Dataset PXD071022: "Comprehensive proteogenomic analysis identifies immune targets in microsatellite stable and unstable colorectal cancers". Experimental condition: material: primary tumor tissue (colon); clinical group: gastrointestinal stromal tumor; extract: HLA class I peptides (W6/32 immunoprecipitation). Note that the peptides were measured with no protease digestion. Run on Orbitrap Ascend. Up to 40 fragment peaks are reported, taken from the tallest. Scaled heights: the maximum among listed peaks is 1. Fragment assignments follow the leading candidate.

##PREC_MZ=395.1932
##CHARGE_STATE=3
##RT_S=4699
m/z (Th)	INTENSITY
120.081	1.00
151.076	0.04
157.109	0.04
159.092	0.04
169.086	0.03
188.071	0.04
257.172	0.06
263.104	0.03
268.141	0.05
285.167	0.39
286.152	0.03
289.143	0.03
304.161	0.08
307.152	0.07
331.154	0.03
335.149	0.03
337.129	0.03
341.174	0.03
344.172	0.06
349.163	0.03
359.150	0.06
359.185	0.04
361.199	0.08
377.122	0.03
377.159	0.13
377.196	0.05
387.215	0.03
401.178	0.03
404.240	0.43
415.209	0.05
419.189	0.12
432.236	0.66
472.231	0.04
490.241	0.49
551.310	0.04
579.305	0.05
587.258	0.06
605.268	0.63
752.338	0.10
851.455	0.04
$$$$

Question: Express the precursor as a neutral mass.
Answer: 1182.558 Da. Working: subtract the proton mass 1.00728 from the m/z, then multiply by 3.

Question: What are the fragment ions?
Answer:
120.08	F immonium
159.09	W immonium
257.17	a2
263.10	internal-FD
268.14	b2-17
285.17	b2
286.15	internal-ER
344.17	y2-17
361.20	y2
401.18	internal-DER
404.24	a3
415.21	b3-17
432.24	b3
472.23	y3-18
490.24	y3
551.31	a4
579.31	b4
587.26	y4-18
605.27	y4
752.34	y5

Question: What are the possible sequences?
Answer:
  RQFFDERW (confidence 99%)

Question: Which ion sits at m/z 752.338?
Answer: m/z 752.338 is labelled y5, which refers to the last 5 residues (FDERW), charge 1+.

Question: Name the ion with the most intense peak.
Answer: The ion F immonium gives the peak at m/z 120.081; it corresponds to the immonium ion of phenylalanine.